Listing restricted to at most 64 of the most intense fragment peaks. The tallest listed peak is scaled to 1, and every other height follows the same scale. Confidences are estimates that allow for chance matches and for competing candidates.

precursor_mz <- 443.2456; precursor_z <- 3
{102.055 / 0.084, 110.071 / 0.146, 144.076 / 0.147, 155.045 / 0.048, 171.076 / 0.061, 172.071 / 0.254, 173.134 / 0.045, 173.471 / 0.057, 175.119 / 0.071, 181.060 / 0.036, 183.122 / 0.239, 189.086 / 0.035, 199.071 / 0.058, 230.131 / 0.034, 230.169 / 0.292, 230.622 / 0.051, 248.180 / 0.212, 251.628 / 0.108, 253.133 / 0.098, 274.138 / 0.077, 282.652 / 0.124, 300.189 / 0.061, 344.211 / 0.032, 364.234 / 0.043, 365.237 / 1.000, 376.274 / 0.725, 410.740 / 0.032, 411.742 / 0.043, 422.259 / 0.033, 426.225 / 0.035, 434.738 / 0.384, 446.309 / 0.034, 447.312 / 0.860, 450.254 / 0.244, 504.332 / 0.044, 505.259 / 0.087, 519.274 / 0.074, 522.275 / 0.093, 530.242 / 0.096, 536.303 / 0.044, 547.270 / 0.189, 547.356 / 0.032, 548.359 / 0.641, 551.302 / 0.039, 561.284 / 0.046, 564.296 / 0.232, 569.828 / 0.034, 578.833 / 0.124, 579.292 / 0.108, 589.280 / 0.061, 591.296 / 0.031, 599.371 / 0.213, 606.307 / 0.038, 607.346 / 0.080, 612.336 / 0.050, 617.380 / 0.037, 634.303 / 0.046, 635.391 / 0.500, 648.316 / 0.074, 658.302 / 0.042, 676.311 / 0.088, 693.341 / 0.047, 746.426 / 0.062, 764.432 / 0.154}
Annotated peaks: y1+ at 376.274 | y2+ at 447.312 | y3+ at 548.359 | y4+ at 635.391 | y5+ at 764.432 | b1+ at 344.211 | b3+ at 564.296 | b4+ at 693.341 | y4-H2O+ at 617.380 | y5-H2O+ at 746.426 | b3-NH3+ at 547.270 | b4-NH3+ at 676.311 | a3+ at 536.303 | Imm-E at 102.055 | whole tag at 230.169
Top candidate: [TMT6plex]-NGYESTAK[TMT6plex] [secure]
Modifications: a TMT 6/10/11-plex tag on the N-terminus and a TMT 6/10/11-plex tag on K8 | Calculated monoisotopic mass: 1326.7185 Da | Explained intensity: 43% | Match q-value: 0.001 | Taxon: Chaetomium thermophilum | Precursor neutral mass: 1326.715 Da | Order not fixed by the main ion series: G2-Y3

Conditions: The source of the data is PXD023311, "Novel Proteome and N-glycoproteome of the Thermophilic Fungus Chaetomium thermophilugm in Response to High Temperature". Taxon: Thermochaetoides thermophila. Recorded for this sample: strain: CGMCC 3.17990; material: mycelium; medium: CCM medium; time: 3 days growth; temperature: 30, 50 and 55 °C mixed in one TMT set; fraction: 17. The protein sample was treated with trypsin for digestion. Peptides were fragmented with HCD and the spectra were recorded on Q Exactive Plus.